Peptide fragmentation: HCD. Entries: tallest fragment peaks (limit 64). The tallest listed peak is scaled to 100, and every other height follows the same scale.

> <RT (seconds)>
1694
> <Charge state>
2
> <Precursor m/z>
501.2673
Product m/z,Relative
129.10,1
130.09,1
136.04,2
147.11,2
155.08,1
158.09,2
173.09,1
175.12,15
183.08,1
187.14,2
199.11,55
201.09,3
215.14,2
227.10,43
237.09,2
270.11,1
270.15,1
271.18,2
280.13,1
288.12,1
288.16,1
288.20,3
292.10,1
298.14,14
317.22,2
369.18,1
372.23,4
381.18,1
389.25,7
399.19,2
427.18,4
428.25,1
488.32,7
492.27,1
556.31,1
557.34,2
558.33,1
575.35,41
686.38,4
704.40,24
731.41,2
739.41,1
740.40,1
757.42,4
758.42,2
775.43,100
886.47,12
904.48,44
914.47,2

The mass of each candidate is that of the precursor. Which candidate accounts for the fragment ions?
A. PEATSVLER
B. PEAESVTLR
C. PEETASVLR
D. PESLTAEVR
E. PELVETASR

B, namely PEAESVTLR. Count the b and y ions that match: 7 for A, 11 for B, 5 for C, 5 for D and 4 for E.

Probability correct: 99%
Fragment matches:
  158.09 y1-17
  173.09 int. EA-28
  175.12 y1
  183.08 int. EA-18
  187.14 int. TL-28
  199.11 a2
  201.09 int. EA
  215.14 int. TL
  227.10 b2
  270.11 int. AES-18
  270.15 a3
  271.18 y2-17
  280.13 b3-18
  288.12 int. AES
  288.16 int. SVT
  288.20 y2
  298.14 b3
  372.23 y3-17
  389.25 y3
  427.18 b4
  488.32 y4
  492.27 prec-18(2+)
  557.34 y5-18
  575.35 y5
  686.38 y6-18
  704.40 y6
  757.42 y7-18
  775.43 y7
  886.47 y8-18
  904.48 y8